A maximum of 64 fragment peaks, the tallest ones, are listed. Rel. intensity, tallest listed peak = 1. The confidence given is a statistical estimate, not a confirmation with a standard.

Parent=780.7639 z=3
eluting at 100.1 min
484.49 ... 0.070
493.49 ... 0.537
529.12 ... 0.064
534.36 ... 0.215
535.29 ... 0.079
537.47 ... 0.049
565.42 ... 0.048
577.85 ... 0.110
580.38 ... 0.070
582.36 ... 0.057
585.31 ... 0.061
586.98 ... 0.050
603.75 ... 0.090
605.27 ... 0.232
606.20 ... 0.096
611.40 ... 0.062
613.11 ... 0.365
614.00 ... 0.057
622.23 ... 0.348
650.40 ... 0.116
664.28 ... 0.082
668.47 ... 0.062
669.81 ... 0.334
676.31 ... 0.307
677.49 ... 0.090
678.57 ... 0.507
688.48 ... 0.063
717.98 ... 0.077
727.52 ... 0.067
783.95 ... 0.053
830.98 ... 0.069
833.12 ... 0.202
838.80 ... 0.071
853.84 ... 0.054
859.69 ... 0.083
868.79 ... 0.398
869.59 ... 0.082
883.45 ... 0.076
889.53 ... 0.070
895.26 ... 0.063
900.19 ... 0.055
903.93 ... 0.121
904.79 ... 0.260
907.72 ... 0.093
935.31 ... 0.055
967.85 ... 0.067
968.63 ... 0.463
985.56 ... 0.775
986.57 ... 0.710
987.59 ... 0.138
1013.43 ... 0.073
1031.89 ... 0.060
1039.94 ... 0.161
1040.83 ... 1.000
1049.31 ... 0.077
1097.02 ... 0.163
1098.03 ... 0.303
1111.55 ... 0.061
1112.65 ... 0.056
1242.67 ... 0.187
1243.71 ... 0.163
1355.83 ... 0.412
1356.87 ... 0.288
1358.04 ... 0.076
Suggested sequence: ASSILIDRDLSALPIVAAKGSNE
Posterior probability: 90%
Other contenders: nothing close
Elemental formula: C101H174N28O35
Calculated monoisotopic mass: 2339.2696 Da
Precursor error: +0.1 ppm
Intensity explained: 48%
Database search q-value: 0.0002
Taxon: Schizosaccharomyces pombe
Observed mass: 2339.270 Da
Ion assignments: 534.36: y5, 605.27: y6, 676.31: y7, 985.56: y10, 493.49: y10^2+, 1242.67: b12, 622.23: b12^2+, 1355.83: b13, 678.57: b13^2+, 833.12: b16^2+, 868.79: b17^2+, 903.93: b18^2+, 1097.02: b22^2+, 717.98: b14-18^2+, 859.69: b17-18^2+, 1039.94: b21^2+ or y20-17^2+, 535.29: y5 iso1, 606.20: y6 iso1, 677.49: y7 iso1, 1243.71: b12 iso1, 1356.87: b13 iso1

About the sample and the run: The sample material stems from Schizosaccharomyces pombe OY26. Enzyme: Glu-C. Fragmentation: CID; instrument: LTQ Orbitrap Elite. Fragment tolerance: 0.5 m/z.